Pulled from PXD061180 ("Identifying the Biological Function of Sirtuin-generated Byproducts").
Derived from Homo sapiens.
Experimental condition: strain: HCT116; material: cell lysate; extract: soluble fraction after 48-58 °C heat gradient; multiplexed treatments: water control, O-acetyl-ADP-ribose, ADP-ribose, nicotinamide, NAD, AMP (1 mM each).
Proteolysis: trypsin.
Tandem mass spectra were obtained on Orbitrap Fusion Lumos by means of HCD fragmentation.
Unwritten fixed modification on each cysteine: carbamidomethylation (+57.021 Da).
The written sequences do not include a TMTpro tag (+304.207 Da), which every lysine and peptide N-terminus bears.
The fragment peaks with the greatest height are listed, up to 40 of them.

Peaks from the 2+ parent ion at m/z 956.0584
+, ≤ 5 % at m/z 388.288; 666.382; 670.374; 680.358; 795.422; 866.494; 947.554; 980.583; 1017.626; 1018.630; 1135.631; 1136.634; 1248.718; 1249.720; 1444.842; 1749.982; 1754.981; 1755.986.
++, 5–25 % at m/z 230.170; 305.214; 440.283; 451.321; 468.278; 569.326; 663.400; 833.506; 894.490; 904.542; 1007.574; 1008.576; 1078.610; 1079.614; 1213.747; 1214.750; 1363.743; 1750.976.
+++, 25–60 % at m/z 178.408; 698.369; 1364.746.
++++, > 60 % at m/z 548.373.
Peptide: YTEPVIAGLDPK [secure, 99%]
PTMs: only the fixed ones
Formula: C76[13C]14H145N15[15N]4O25
Calculated monoisotopic mass: 1910.1010 Da
Precursor mass error: +0.6 ppm
Intensity explained: 70%
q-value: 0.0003
Protein match: Proteasome subunit beta type-3 (PSMB3, P49720)
Location: 104-115
Specificity: one end was not made by the enzyme
Order taken from the database: none
Assigned peaks:
- 451.32: y1
- 548.37: y2
- 663.40: y3
- 833.51: y5
- 904.54: y6
- 1017.63: y7
- 1213.75: y9
- 468.28: b1
- 569.33: b2
- 698.37: b3
- 795.42: b4
- 894.49: b5
- 1007.57: b6
- 1078.61: b7
- 1135.63: b8
- 1248.72: b9
- 1363.74: b10
- 680.36: b3-18
- 440.28: a1
- 670.37: a3
- 866.49: a5
- 947.55: precursor-17(2+)
- 305.21: whole tag
- 1008.58: b6+i
- 1079.61: b7+i
- 1136.63: b8+i
- 1249.72: b9+i